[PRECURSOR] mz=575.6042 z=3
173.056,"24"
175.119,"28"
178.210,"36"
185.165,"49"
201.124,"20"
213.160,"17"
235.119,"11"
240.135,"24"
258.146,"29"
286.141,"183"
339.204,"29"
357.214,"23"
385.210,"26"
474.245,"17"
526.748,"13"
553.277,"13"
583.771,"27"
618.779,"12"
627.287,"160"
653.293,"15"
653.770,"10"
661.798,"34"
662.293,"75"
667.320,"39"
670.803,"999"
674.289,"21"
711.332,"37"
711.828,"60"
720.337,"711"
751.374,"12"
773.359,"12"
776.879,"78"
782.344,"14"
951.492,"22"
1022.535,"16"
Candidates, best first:
1. GDIVSSNNRDNTYNR 0.99
PTMs: none; Chemical formula: C68H109N25O28; Matched intensity: 92%; Cleavages seen: 10 of 14; Neutral mass: 1723.791 Da; Residues whose order the peaks leave open: G1-D2, N8-R9, T12-N14
Labelled peaks:
175.119 y1
553.277 y4
667.320 y5
782.344 y6
526.748 y8++
583.771 y9++
627.287 y10++
670.803 y11++
720.337 y12++
776.879 y13++
173.056 b2
286.141 b3
385.210 b4
618.779 y10-NH3++
661.798 y11-H2O++
662.293 y11-NH3++
711.332 y12-H2O++
711.828 y12-NH3++
258.146 a3
357.214 a4
185.165 int. IV-CO
213.160 int. IV

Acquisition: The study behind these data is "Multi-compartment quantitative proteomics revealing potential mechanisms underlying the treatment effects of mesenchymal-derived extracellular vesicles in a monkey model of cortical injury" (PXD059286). Organism: Macaca mulatta. Sample details: material: depleted plasma; health: cortical injury of primary motor cortex; time: 14 days after injury (before second infusion). Proteolysis: trypsin. Instrument: Orbitrap Fusion Lumos, HCD.